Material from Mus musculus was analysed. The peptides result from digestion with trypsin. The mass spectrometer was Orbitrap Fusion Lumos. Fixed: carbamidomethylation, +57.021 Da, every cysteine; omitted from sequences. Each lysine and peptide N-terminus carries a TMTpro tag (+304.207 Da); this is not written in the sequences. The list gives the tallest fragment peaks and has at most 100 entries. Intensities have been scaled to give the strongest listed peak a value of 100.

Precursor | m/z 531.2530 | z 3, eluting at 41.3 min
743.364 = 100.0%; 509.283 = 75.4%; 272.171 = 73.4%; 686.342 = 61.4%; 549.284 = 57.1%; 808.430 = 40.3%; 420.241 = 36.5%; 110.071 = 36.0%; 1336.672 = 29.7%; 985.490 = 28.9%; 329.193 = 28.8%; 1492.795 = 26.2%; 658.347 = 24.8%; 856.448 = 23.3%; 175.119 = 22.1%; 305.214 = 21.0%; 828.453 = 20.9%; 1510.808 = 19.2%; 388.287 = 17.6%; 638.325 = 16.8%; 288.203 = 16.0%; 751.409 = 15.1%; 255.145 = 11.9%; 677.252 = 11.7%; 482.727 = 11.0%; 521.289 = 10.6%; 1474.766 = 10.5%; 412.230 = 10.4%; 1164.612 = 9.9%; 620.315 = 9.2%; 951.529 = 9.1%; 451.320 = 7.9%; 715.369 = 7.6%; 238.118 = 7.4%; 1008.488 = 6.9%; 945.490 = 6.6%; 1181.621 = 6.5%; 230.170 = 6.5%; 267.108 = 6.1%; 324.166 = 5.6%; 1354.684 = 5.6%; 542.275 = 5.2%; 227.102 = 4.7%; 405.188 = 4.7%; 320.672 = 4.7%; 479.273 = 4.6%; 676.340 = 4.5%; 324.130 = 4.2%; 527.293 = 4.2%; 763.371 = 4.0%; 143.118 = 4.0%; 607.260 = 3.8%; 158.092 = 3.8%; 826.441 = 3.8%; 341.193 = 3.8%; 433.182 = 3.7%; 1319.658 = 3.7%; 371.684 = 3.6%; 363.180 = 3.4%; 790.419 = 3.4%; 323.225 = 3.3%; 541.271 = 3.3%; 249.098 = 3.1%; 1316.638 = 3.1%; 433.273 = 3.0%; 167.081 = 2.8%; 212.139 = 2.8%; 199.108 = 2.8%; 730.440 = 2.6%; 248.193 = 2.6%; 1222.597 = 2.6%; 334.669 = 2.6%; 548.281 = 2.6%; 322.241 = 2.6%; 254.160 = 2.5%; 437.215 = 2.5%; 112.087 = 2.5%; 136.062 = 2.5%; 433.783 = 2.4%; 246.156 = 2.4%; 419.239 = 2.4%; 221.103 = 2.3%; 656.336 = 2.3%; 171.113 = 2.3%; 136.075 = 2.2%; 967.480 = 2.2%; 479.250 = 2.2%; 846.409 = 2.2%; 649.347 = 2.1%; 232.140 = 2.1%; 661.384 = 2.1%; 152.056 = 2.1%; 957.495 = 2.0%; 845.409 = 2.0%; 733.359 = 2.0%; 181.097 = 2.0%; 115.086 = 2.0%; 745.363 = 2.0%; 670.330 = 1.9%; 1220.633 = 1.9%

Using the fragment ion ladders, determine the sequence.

The 3+ precursor ion, m/z 531.2530, has neutral mass 1590.737 Da.

Here is the y series, read from the C-terminus and starting from water plus a proton (19.018):
y1 175.119: +156.101 = R
y2 272.171: +97.052 = P
y? 607.260: +335.089 = a stretch of undetermined residues
Whole peptide (MH+) minus the last y ion: 984.48 = a stretch of undetermined residues

We read the b series from the N-terminus, starting from a proton (1.007):
b1 420.241: +419.234 = D with the terminal +304.21
b2 549.284: +129.043 = E
b3 686.342: +137.058 = H
b4 743.364: +57.022 = G
b5 856.448: +113.084 = L/I
b6 985.490: +129.042 = E

Together the steps give DEHGLE[335.089 Da]PR, with each open stretch written as its mass. Mass does not tell L from I, so L stands for either.

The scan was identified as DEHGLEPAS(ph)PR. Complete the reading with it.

335.089: PAS(ph), 335.088 by calculation
Total: 1590.736 Da calculated, 1590.737 Da from the precursor.

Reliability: very strong
Fragment annotation:
m/z 110.071: imm H
m/z 112.087: imm R-NH3
m/z 143.118: GL-CO internal
m/z 158.092: y1-NH3
m/z 171.113: GL internal
m/z 175.119: y1
m/z 199.108: EP-CO internal
m/z 227.102: EP internal
m/z 249.098: EH-H2O internal
m/z 254.160: y2-H2O
m/z 255.145: y2-NH3
m/z 267.108: EH internal
m/z 272.171: y2
m/z 305.214: cleaved tag
m/z 324.130: EHG internal
m/z 334.669: b3-H2O(2+)
m/z 341.193: y3-H3PO4
m/z 363.180: b4-H2O(2+)
m/z 412.230: y4-H3PO4
m/z 420.241: b1
m/z 437.215: EHGL internal
m/z 509.283: y5-H3PO4
m/z 521.289: a2
m/z 549.284: b2
m/z 607.260: y5
m/z 638.325: y6-H3PO4
m/z 658.347: a3
m/z 686.342: b3
m/z 715.369: a4
m/z 743.364: b4
m/z 751.409: y7-H3PO4
m/z 808.430: y8-H3PO4
m/z 828.453: a5
m/z 856.448: b5
m/z 945.490: y9-H3PO4
m/z 957.495: a6
m/z 967.480: b6-H2O
m/z 985.490: b6
m/z 1222.597: b9-H3PO4
m/z 1319.658: b10-H3PO4